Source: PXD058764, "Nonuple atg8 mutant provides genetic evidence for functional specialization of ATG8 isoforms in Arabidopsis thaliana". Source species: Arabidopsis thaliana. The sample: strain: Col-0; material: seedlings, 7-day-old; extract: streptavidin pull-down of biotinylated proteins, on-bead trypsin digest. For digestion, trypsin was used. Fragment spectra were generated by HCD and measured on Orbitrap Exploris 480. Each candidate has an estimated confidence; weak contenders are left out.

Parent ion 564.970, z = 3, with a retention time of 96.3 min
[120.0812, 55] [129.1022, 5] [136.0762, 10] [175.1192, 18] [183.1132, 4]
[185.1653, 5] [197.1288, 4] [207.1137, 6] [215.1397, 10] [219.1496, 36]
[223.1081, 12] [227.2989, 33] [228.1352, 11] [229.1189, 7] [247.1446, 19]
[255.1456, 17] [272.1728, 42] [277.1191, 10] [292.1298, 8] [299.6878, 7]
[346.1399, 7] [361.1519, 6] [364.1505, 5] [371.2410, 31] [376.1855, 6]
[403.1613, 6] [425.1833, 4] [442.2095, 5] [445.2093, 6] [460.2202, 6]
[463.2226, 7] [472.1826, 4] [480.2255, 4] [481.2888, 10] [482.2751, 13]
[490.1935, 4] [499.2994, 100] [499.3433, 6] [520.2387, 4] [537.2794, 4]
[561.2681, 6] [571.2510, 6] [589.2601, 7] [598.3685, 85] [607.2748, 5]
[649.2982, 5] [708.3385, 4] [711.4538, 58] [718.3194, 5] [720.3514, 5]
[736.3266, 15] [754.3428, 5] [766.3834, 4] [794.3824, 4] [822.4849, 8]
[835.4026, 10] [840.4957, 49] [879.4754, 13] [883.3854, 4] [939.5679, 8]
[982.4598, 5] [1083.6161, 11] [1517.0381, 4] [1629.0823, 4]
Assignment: VFESFGSVELVQVPR [0.99]
Chemical formula: C78H121N19O23 | Theoretical neutral mass: 1691.8883 Da | Intensity explained: 76%
Fragment matches:
[120.0812, 55][immonium F] [129.1022, 5][?] [136.0762, 10][?] [175.1192, 18][y1] [183.1132, 4][?]
[185.1653, 5][?] [197.1288, 4][internal-VP] [207.1137, 6][?] [215.1397, 10][?] [219.1496, 36][a2]
[223.1081, 12][?] [227.2989, 33][?] [228.1352, 11][internal-VQ] [229.1189, 7][internal-VE] [247.1446, 19][b2]
[255.1456, 17][y2-NH3] [272.1728, 42][y2] [277.1191, 10][internal-FE] [292.1298, 8][internal-SFG] [299.6878, 7][y5^2+]
[346.1399, 7][internal-FES-H2O] [361.1519, 6][?] [364.1505, 5][internal-FES] [371.2410, 31][y3] [376.1855, 6][b3]
[403.1613, 6][?] [425.1833, 4][?] [442.2095, 5][?] [445.2093, 6][b4-H2O] [460.2202, 6][?]
[463.2226, 7][b4] [472.1826, 4][?] [480.2255, 4][?] [481.2888, 10][y4-H2O] [482.2751, 13][y4-NH3]
[490.1935, 4][?] [499.2994, 100][y4] [499.3433, 6][?] [520.2387, 4][?] [537.2794, 4][?]
[561.2681, 6][?] [571.2510, 6][?] [589.2601, 7][?] [598.3685, 85][y5] [607.2748, 5][?]
[649.2982, 5][b6-H2O] [708.3385, 4][?] [711.4538, 58][y6] [718.3194, 5][?] [720.3514, 5][?]
[736.3266, 15][b7-H2O] [754.3428, 5][b7] [766.3834, 4][?] [794.3824, 4][?] [822.4849, 8][y7-H2O]
[835.4026, 10][b8-H2O] [840.4957, 49][y7] [879.4754, 13][?] [883.3854, 4][?] [939.5679, 8][y8]
[982.4598, 5][b9] [1083.6161, 11][y10] [1517.0381, 4][?] [1629.0823, 4][?]